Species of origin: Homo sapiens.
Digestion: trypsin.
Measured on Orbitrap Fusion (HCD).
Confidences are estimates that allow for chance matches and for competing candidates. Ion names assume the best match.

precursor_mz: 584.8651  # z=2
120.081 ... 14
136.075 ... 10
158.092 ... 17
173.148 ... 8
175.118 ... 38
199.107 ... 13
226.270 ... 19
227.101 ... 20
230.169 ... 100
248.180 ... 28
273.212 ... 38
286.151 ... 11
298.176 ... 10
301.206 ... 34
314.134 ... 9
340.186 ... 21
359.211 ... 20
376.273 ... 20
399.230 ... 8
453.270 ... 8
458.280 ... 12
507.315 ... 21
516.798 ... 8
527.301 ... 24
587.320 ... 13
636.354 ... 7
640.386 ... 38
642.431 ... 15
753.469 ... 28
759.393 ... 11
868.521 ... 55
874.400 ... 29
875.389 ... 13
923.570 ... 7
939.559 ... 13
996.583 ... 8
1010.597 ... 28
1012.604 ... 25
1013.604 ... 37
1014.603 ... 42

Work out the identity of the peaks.
158.092: y1-NH3; 175.118: y1; 230.169: cleaved tag; 273.212: a1; 286.151: y3-NH3; 301.206: b1; 340.186: internal PEL; 399.230: y4-NH3; 453.270: internal PELL; 527.301: b3; 640.386: b4; 642.431: y6; 753.469: b5; 868.521: y8; 923.570: b7

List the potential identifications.
#1 [TMT6plex]-APELLLGAR, probability 99%

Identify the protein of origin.
Cyclin-dependent kinase 8 (CDK8, P49336), residues 201 to 209; number of other genes with the same peptide: 1.